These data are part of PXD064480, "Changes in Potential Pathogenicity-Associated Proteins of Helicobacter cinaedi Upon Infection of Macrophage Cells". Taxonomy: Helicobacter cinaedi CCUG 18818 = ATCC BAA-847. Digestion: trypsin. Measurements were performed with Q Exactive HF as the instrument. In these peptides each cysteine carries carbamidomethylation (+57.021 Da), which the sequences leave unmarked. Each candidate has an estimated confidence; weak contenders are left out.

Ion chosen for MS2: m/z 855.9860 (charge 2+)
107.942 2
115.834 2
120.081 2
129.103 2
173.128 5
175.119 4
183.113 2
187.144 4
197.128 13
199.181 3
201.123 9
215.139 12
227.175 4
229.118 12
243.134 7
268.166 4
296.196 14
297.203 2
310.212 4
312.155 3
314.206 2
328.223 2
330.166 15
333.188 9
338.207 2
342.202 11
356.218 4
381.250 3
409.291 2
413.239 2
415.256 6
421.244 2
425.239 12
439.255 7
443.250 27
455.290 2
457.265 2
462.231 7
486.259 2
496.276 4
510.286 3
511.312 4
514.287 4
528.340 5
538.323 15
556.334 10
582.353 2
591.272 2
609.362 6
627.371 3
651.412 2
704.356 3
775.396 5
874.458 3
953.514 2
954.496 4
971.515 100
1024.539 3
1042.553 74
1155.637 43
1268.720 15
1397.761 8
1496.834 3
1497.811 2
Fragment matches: {"175.119": "y1 +R", "333.188": "y3 +GT", "462.231": "y4 +E", "591.272": "y5 +E", "704.356": "y6 +L", "775.396": "y7 +A", "874.458": "y8 +V", "971.515": "y9 +P", "486.259": "y9^2", "1042.553": "y10 +A", "1155.637": "y11 +I", "1268.720": "y12 +L", "1397.761": "y13 +E", "1496.834": "y14 +V", "215.139": "b2 +IT", "314.206": "b3 +V", "443.250": "b4 +E", "556.334": "b5 +L", "954.496": "y9-NH3", "1024.539": "y10-H2O", "197.128": "b2-H2O", "296.196": "b3-H2O", "425.239": "b4-H2O", "538.323": "b5-H2O", "651.412": "b6-H2O", "187.144": "a2", "415.256": "a4", "528.340": "a5", "173.128": "internal-TV-CO", "183.113": "internal-TV-H2O", "199.181": "internal-LI-CO", "201.123": "internal-TV", "227.175": "internal-LI", "229.118": "internal-VE", "243.134": "internal-EL", "268.166": "internal-APV", "312.155": "internal-TVE-H2O", "330.166": "internal-TVE", "338.207": "internal-ELI-H2O", "342.202": "internal-VEL", "356.218": "internal-ELI", "381.250": "internal-IAPV", "413.239": "internal-VALE", "455.290": "internal-VELI"}
Best candidate: ITVELIAPVALEEGTR
Estimated confidence: confident
Alternatives: -
Molecular formula: C76H131N19O25 | Theoretical neutral mass: 1709.9564 Da | Explained intensity: 89% | Bonds covered: 13 of 15 | Source protein: Elongation factor Tu (tuf, A0AAI8QHM7) | Protein's organism: Helicobacter cinaedi